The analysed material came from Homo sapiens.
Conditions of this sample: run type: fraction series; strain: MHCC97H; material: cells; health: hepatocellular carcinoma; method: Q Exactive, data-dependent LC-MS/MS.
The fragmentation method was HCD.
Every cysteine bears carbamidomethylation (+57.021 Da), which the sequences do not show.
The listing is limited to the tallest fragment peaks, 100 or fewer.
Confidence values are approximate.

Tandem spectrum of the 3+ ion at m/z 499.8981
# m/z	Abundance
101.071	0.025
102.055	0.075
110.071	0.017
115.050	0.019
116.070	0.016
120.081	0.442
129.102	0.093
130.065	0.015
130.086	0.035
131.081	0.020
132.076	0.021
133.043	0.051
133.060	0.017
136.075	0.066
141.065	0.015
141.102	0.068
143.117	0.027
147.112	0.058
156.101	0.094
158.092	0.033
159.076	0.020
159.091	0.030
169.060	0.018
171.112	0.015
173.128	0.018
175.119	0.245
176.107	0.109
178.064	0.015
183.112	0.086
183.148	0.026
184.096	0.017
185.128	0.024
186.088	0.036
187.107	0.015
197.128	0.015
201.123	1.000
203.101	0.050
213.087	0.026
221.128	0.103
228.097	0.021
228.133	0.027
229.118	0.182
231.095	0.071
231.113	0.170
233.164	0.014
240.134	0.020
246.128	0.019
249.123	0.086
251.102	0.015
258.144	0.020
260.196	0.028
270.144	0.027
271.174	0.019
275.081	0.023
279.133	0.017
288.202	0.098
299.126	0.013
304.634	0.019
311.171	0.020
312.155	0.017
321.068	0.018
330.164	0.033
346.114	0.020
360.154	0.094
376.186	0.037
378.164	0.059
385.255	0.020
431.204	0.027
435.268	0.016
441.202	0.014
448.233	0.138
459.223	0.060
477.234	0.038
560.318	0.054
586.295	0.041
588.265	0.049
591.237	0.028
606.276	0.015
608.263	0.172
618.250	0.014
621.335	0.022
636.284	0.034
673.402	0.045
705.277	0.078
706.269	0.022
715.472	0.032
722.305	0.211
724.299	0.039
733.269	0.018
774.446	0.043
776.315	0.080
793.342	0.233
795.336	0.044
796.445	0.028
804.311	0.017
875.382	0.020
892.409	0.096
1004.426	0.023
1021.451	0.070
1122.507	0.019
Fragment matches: 175.119 [y1 +R]; 288.202 [y2 +I]; 448.233 [y3 +C]; 608.263 [y4 +C]; 304.634 [y4^2]; 722.305 [y5 +N]; 793.342 [y6 +A]; 892.409 [y7 +V]; 1021.451 [y8 +E]; 1122.507 [y9 +T]; 229.118 [b2 +DI]; 376.186 [b3 +F]; 477.234 [b4 +T]; 606.276 [b5 +E]; 158.092 [y1-17]; 271.174 [y2-17]; 431.204 [y3-17]; 591.237 [y4-17]; 705.277 [y5-17]; 776.315 [y6-17]; 875.382 [y7-17]; 1004.426 [y8-17]; 459.223 [b4-18]; 588.265 [b5-18]; 201.123 [a2]; 143.117 [int VA-28]; 171.112 [int VA]; 186.088 [int AN]; 203.101 [int TE-28]; 213.087 [int TE-18]; 221.128 [int FT-28]; 231.095 [int TE]; 231.113 [int FT-18]; 249.123 [int FT]; 275.081 [int NC]; 312.155 [int TEV-18]; 321.068 [int CC]; 330.164 [int TEV]; 346.114 [int ANC]; 360.154 [int FTE-18]; 378.164 [int FTE]; 102.055 [immonium E]; 120.081 [immonium F]; 133.043 [immonium C(cam)]
Peptide call: DIFTEVANCCIR
How sure: 99%
Elemental formula: C62H100N18O21S2 | Calculated monoisotopic mass: 1496.6752 Da | Error: -1.8 ppm | Intensity explained: 72% | Bonds covered: 10 of 11 | Protein: E3 ubiquitin-protein ligase HUWE1 (HUWE1, Q7Z6Z7) | Residues: 1883-1894